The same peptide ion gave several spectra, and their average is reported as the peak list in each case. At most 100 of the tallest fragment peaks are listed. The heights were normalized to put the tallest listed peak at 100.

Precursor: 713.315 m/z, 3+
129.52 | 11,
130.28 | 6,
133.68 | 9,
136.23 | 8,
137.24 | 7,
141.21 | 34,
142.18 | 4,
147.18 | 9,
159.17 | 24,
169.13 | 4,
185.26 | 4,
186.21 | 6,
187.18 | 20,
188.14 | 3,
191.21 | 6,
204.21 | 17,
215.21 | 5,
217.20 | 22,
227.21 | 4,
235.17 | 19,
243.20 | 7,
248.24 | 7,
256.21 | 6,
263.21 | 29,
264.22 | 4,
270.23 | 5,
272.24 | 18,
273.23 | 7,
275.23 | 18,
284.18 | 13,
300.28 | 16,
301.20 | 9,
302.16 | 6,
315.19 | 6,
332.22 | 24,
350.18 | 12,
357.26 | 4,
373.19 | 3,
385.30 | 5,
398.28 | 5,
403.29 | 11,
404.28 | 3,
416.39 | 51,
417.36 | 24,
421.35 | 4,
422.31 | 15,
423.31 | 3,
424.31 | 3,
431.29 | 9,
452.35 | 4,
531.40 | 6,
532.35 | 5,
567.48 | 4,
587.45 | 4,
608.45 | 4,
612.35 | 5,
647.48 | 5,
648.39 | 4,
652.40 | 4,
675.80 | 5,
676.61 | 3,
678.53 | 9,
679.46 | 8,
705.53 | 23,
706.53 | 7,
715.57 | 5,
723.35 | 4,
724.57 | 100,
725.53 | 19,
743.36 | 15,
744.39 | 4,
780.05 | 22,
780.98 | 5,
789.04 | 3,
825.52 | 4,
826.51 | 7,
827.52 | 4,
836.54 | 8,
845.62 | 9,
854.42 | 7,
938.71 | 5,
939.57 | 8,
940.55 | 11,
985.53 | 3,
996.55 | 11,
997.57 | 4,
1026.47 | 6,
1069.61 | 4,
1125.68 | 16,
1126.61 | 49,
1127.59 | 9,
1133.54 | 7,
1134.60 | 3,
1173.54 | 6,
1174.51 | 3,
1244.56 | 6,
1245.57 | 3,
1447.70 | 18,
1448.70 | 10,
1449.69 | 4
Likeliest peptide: FDSVLEPGC[Carbamidomethyl]HC[Carbamidomethyl]MPWFAGK (prob. 99%)
Chemical formula: C96H136N24O26S3
Share of listed intensity explained: 42%
Bond coverage: 15 of 17
Order taken from the database: F1-D2, C11-M12
Assigned peaks:
  147.18 y(1)+ +K
  204.21 y(2)+ +G
  275.23 y(3)+ +A
  422.31 y(4)+ +F
  608.45 y(5)+ +W
  705.53 y(6)+ +P
  996.55 y(8)+ +C[Carbamidomethyl]M
  1133.54 y(9)+ +H
  567.48 y(9)++
  647.48 y(10)++ +C[Carbamidomethyl]
  675.80 y(11)++ +G
  1447.70 y(12)+ +P
  724.57 y(12)++
  789.04 y(13)++ +E
  845.62 y(14)++ +L
  938.71 y(16)++ +SV
  263.21 b(2)+ +FD
  350.18 b(3)+ +S
  186.21 y(2)-H2O+
  187.18 y(2)-NH3+
  780.05 y(13)-H2O++
  332.22 b(3)-H2O+
  431.29 b(4)-H2O+
  235.17 a(2)+
  159.17 imm W
  423.31 y(4)+ 13C
  706.53 y(6)+ 13C
  997.57 y(8)+ 13C
  1134.60 y(9)+ 13C
  1448.70 y(12)+ 13C

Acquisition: The biological material was derived from Zea mays. How were the ions fragmented? By HCD. Fragments were measured at unit resolution, so match them within 0.5 m/z.